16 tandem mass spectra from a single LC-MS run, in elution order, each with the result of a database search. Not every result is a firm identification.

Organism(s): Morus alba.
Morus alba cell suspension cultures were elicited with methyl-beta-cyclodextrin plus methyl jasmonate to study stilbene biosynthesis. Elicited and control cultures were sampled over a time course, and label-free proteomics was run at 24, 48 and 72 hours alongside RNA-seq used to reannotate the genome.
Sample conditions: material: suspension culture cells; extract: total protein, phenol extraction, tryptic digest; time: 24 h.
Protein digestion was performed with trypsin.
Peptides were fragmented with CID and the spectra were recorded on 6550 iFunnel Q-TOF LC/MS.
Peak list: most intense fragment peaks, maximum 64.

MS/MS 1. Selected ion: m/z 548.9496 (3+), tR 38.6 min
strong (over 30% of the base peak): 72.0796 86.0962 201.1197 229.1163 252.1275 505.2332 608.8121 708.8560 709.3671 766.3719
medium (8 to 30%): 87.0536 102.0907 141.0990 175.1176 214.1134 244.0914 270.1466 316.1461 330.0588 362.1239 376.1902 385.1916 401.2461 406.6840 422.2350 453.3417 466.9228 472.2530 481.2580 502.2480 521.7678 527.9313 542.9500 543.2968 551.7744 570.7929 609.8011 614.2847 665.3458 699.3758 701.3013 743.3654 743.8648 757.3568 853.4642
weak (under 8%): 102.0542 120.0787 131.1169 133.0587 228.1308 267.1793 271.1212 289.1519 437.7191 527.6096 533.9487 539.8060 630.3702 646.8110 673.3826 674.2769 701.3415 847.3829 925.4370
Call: none found

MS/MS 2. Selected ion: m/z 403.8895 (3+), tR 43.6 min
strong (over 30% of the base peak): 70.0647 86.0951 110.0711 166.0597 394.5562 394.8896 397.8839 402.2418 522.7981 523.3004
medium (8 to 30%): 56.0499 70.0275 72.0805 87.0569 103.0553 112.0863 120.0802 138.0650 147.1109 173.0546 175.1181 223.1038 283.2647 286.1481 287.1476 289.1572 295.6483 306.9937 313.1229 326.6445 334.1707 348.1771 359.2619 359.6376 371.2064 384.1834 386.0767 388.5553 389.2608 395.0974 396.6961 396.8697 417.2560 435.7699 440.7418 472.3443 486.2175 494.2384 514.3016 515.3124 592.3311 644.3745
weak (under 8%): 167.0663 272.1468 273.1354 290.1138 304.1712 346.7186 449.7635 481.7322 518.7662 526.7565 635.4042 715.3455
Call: [Formyl]-HFRPELLNR
Confidence: 65%
Not ruled out: anything else (prob. 35%)
Interpreted peaks: 86.0951 (imm(L/I)), 110.0711 (imm(H)), 166.0597 (b1), 70.0647 (imm(P)), 522.7981 (y8++), 397.8839 (p-H2O+++), 402.2418 (y3), 112.0863 (imm(R-NH3)), 138.0650 (a1), 644.3745 (y5), 289.1572 (y2), 175.1181 (y1), 371.2064 (y6++), 313.1229 (b2), 120.0802 (imm(F))

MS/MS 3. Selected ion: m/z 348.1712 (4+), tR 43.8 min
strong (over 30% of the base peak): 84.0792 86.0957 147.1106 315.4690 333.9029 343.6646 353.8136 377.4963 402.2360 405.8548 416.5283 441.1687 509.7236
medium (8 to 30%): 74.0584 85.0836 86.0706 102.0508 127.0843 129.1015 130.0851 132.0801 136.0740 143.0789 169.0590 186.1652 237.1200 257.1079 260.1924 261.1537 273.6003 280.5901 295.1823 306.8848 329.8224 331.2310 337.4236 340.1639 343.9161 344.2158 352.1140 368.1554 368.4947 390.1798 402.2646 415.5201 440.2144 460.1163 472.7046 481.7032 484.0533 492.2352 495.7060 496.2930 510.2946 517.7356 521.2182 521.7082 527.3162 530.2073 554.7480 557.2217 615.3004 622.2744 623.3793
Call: AATYEEIKDAIK with a calcium ion in place of two protons (+37.947 Da); the site is not settled
Confidence: 90%
Interpreted peaks: 84.0792 (imm(K-NH3)), 147.1106 (y1), 86.0957 (imm(L/I)), 343.6646 (p-H2O++++), 416.5283 (y10+++), 344.2158 (y6++), 492.2352 (y8++), 331.2310 (y3), 343.9161 (p-NH3++++), 260.1924 (y2), 129.1015 (y1-H2O), 440.2144 (y11+++), 130.0851 (y1-NH3), 472.7046 (b8++), 521.7082 (b9-NH3++), 136.0740 (imm(Y)), 530.2073 (b9++), 557.2217 (b10-NH3++), 74.0584 (y1++), 615.3004 (y10-H2O++), 521.2182 (b9-H2O++), 622.2744 (b11++), 143.0789 (b2)

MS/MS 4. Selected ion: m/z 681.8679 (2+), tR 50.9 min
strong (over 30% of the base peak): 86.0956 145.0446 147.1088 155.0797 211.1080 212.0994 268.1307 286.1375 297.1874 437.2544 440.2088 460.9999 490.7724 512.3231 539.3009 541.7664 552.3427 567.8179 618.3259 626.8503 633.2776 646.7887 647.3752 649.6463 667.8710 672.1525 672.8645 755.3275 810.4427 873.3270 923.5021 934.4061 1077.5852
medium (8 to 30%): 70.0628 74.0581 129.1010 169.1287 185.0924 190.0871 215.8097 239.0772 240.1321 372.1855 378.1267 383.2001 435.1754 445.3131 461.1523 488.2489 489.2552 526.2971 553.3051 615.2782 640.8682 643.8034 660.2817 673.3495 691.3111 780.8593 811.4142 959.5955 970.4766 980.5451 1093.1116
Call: none found

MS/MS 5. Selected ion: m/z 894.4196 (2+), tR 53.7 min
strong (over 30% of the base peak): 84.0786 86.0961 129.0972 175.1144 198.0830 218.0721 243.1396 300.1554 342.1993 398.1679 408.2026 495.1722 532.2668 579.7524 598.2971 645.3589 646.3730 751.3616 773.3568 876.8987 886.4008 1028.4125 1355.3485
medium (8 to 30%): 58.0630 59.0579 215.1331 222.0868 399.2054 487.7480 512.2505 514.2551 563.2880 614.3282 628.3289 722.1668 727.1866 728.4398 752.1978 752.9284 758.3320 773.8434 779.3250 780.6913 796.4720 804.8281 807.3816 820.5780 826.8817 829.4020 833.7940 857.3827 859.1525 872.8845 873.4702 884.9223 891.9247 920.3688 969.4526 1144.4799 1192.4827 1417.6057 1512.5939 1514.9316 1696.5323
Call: LEGVESYDIDIEQQK + a sodium ion in place of a proton (+21.982 Da) (site open)
Confidence: 40%
Not ruled out: anything else (prob. 60%)
Interpreted peaks: 773.3568 (y13++), 300.1554 (b3), 86.0961 (imm(L/I)), 532.2668 (y4), 645.3589 (y5), 873.4702 (y7), 628.3289 (y5-NH3)

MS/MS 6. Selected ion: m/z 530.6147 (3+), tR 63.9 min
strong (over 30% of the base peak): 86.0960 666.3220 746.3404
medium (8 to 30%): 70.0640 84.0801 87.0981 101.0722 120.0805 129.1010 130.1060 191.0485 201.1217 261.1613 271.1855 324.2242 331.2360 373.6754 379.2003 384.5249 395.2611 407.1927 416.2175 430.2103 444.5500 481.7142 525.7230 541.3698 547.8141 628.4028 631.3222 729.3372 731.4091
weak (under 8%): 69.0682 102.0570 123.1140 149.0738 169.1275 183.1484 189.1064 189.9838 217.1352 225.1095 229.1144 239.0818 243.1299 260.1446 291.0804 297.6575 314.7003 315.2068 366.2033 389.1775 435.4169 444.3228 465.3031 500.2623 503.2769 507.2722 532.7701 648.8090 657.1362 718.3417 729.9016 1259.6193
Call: MKELEDICSPIIAK
Confidence: 99%
Interpreted peaks: 86.0960 (imm(L/I)), 746.3404 (b6), 731.4091 (y7), 129.1010 (y1-H2O), 541.3698 (y5), 628.4028 (y6), 271.1855 (y5++), 373.6754 (b6++), 201.1217 (y2-NH3), 84.0801 (imm(K-NH3)), 70.0640 (imm(P)), 631.3222 (b5), 191.0485 (int CS), 331.2360 (y3), 481.7142 (b8++), 430.2103 (b7++), 87.0981 (imm(L/I) M+1), 243.1299 (b4-NH3++), 314.7003 (y6++), 444.3228 (y4), 729.9016 (y13++), 366.2033 (y7++), 718.3417 (a6), 260.1446 (b2), 1259.6193 (b11)

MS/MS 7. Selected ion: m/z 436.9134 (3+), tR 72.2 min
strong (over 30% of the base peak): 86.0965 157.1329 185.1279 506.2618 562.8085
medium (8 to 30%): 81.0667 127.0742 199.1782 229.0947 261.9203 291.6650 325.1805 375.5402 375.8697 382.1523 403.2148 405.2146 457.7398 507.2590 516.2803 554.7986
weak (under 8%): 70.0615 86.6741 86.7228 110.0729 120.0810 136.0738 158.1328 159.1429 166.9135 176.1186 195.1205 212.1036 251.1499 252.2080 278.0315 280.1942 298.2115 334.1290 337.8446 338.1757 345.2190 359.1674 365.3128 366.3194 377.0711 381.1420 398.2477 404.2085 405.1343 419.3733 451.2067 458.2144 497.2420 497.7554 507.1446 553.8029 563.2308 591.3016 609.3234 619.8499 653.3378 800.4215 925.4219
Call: AIIPNFHLPMR
Confidence: 95%
Interpreted peaks: 157.1329 (a2), 86.0965 (imm(L/I)), 506.2618 (y8++), 562.8085 (y9++), 185.1279 (b2), 403.2148 (y3), 375.5402 (y9+++), 457.7398 (y7++), 800.4215 (y6), 212.1036 (int PN), 251.1499 (int HL), 298.2115 (b3), 337.8446 (y8+++), 110.0729 (imm(H)), 120.0810 (imm(F)), 359.1674 (int PNF)

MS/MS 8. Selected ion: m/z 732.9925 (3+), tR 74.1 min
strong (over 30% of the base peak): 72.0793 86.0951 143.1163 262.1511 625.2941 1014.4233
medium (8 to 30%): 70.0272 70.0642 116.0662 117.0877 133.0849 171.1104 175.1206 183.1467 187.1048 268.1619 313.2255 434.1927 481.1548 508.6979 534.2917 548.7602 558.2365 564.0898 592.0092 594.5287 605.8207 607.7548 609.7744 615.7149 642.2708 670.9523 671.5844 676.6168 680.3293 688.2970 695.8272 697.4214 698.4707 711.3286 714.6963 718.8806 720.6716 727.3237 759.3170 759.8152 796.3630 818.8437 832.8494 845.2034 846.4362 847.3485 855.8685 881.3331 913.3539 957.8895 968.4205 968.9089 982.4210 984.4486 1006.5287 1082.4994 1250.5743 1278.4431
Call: GILGYTEEDVVSTDFVGDSR with a calcium ion in place of two protons (+37.947 Da) (unlocalised)
Confidence: 40%
Not ruled out: anything else (prob. 60%)
Interpreted peaks: 143.1163 (a2), 86.0951 (imm(L/I)), 262.1511 (y2), 72.0793 (imm(V)), 175.1206 (y1), 434.1927 (y4), 171.1104 (b2), 680.3293 (y6), 727.3237 (p-NH3+++), 1082.4994 (y10), 847.3485 (y15++), 481.1548 (int ED[Cation:Ca]VV)

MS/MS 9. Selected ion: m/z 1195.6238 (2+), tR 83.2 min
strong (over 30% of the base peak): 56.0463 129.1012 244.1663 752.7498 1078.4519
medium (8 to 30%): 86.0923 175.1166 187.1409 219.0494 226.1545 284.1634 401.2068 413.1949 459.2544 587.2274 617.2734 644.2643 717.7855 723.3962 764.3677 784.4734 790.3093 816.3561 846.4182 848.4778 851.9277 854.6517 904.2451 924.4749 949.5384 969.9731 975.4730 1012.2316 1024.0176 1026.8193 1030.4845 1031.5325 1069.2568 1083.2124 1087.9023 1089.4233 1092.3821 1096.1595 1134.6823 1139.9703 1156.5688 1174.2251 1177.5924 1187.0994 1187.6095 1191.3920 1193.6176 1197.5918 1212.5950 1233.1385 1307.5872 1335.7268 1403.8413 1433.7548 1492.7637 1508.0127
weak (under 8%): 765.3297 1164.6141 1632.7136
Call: LTSEIGEQVQIVGDDLLVTNPK + a sodium ion in place of a proton (+21.982 Da) (site open)
Confidence: 40%
Not ruled out: anything else (prob. 60%)
Interpreted peaks: 244.1663 (y2), 129.1012 (y1-H2O), 1187.6095 (p-NH3++ M+1), 187.1409 (a2), 284.1634 (b3-H2O), 413.1949 (b4-H2O), 1187.0994 (p-NH3++), 226.1545 (y2-H2O), 459.2544 (y4), 1433.7548 (y13)

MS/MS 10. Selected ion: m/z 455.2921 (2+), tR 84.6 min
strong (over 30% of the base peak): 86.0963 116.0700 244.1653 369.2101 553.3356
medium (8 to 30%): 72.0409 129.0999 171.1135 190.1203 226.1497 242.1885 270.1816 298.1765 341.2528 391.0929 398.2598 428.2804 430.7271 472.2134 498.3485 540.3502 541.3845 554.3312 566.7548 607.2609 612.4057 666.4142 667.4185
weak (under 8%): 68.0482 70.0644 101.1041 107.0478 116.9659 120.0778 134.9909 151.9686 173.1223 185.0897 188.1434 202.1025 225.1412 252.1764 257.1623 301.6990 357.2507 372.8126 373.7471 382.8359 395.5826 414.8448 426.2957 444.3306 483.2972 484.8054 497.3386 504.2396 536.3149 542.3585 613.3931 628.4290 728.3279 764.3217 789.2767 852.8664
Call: [Formyl]-VGLALALKP
Confidence: 90%
Interpreted peaks: 116.0700 (y1), 86.0963 (imm(L/I)), 553.3356 (b6), 244.1653 (y2), 369.2101 (b4), 298.1765 (b3), 270.1816 (a3), 612.4057 (y6), 171.1135 (int GL), 666.4142 (b7), 428.2804 (y4), 357.2507 (y3), 185.0897 (b2), 70.0644 (imm(P))

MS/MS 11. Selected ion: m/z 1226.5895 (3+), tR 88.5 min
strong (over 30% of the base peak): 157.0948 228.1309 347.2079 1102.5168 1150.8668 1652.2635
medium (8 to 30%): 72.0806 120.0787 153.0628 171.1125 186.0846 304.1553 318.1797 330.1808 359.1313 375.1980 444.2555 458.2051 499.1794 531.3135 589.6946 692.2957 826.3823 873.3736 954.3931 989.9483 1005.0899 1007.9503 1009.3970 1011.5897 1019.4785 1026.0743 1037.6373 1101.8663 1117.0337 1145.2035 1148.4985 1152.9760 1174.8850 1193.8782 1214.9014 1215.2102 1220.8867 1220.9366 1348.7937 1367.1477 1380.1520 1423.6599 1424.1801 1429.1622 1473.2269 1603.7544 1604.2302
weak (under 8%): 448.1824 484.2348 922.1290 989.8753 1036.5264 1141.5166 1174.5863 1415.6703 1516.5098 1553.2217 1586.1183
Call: unknown

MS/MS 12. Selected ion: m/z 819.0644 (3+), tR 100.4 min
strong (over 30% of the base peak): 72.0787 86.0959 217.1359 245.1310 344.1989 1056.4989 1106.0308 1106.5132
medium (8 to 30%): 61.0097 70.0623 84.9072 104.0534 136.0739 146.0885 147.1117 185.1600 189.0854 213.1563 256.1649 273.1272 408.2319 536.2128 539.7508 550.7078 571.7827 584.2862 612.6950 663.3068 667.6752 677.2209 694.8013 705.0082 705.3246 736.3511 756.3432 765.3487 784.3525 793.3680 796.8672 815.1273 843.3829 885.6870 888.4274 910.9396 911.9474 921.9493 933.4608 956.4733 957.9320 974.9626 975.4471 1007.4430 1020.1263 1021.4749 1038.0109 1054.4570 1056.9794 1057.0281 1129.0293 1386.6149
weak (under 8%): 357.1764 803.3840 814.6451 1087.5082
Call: MLVYQDLLSGDELLSDSFPYK, carrying a sodium ion in place of a proton (+21.982 Da) at an undetermined site
Confidence: 90%
Interpreted peaks: 86.0959 (imm(L/I)), 217.1359 (a2), 245.1310 (b2), 1056.4989 (y18++), 1106.0308 (y19++), 72.0787 (imm(V)), 344.1989 (b3), 843.3829 (y7), 796.8672 (y14++), 974.9626 (y17++), 104.0534 (imm(M)), 756.3432 (y6), 136.0739 (imm(Y)), 147.1117 (y1), 910.9396 (y16++), 1386.6149 (b12), 70.0623 (imm(P)), 956.4733 (y8), 357.1764 (int QDL)

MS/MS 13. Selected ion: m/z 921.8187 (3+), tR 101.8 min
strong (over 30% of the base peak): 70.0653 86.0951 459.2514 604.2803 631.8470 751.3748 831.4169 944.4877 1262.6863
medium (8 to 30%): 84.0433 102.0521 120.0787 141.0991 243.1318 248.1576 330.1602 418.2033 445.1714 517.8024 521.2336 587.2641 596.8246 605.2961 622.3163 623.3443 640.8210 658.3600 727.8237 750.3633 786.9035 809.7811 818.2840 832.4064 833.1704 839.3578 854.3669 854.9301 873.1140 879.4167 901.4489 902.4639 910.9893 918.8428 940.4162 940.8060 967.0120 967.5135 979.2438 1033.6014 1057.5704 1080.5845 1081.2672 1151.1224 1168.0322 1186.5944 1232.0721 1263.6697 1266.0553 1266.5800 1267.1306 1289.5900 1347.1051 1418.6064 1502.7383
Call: none found

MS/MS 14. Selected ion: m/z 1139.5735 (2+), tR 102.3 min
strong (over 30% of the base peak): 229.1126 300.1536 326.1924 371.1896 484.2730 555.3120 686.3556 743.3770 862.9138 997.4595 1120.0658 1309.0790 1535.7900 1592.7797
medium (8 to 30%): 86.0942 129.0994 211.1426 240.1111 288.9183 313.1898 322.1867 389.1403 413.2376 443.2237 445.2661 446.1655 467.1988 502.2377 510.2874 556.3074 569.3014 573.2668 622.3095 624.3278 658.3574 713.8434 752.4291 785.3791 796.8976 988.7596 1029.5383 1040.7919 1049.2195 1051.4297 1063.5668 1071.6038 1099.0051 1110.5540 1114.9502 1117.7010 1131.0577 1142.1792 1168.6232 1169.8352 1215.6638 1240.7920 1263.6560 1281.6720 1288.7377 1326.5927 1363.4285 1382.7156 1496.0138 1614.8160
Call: not identified

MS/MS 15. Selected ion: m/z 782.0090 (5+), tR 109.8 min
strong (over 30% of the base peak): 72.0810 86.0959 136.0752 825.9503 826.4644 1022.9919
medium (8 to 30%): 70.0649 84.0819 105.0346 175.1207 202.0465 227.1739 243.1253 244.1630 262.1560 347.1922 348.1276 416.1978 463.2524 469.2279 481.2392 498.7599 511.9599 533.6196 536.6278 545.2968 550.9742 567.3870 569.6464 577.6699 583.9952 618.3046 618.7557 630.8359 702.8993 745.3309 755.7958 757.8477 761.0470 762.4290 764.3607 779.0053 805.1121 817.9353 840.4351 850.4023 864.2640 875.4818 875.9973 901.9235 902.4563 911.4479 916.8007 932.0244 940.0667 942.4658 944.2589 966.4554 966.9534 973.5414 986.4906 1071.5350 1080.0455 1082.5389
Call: no confident match

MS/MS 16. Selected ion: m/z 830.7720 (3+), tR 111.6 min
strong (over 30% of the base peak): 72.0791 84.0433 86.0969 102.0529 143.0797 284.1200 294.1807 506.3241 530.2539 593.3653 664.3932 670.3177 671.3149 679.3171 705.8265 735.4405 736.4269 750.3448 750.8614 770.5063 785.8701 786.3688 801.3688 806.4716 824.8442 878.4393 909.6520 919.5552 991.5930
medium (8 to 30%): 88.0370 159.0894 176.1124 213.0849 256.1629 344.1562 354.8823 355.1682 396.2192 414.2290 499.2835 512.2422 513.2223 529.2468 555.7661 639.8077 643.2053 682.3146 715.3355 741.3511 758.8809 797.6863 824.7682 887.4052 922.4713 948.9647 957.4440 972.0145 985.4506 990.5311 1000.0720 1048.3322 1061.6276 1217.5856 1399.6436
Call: [Formyl]-VSTQSPGSDVAAETAAALAAASIVFK
Confidence: 20%
Not ruled out: VS[Formyl]TQSPGSDVAAETAAALAAASIVFK (prob. 5%); VSTQS[Formyl]PGSDVAAETAAALAAASIVFK (prob. 5%); anything else (prob. 70%)
The peaks do not settle the modification site.
Interpreted peaks (top candidate): 72.0791 (imm(V)), 806.4716 (y8), 735.4405 (y7), 664.3932 (y6), 84.0433 (imm(E-H2O)), 86.0969 (imm(L/I)), 919.5552 (y9), 593.3653 (y5), 102.0529 (imm(E)), 294.1807 (y2), 506.3241 (y4), 256.1629 (int AAL), 972.0145 (y21-NH3++), 513.2223 (b5-H2O), 824.7682 (p-H2O+++), 1061.6276 (y11)